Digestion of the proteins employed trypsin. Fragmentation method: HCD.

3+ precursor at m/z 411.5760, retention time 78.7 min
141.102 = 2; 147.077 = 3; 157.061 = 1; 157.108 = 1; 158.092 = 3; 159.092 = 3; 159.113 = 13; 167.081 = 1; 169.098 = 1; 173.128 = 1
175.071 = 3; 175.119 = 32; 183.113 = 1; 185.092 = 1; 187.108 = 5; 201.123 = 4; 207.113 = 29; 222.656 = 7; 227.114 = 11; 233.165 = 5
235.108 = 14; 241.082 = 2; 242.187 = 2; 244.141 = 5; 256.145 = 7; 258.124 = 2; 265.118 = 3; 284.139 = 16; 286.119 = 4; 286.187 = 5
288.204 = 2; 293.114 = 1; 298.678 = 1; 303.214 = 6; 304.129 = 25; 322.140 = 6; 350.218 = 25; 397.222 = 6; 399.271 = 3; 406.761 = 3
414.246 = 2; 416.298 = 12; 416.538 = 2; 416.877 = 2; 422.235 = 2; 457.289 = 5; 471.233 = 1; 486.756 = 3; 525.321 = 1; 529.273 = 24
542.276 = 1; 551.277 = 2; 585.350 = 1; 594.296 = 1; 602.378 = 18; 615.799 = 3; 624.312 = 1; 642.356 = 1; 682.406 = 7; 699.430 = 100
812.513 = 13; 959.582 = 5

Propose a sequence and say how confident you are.
VSSFLPWIKR 99%

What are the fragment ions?
int. SS-CO: 147.077
int. SS-H2O: 157.061
y_1-H2O: 157.108
y_1-NH3: 158.092
immonium W: 159.092
a_2: 159.113
b_2-H2O: 169.098
int. SS: 175.071
y_1: 175.119
b_2: 187.108
int. SF-CO: 207.113
int. SF: 235.108
int. IK: 242.187
int. PW-CO: 256.145
int. PW: 284.139
y_2-NH3: 286.187
y_2: 303.214
int. SSF-H2O: 304.129
int. SSF: 322.140
y_5++: 350.218
int. LPW: 397.222
y_3-NH3: 399.271
y_6++: 406.761
y_3: 416.298
int. PWIK: 525.321
y_4-NH3: 585.350
y_4: 602.378
y_5-NH3: 682.406
y_5: 699.430
y_6: 812.513
y_7: 959.582

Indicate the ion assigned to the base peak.
What appears at m/z 699.430 is y_5, namely the last 5 residues (PWIKR), charge 1+.

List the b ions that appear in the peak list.
b2.

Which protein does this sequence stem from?
Peptidase S1 domain-containing protein (A0A5F5PS32), residues 226 to 235 (not unique: other genes encoding it, 1).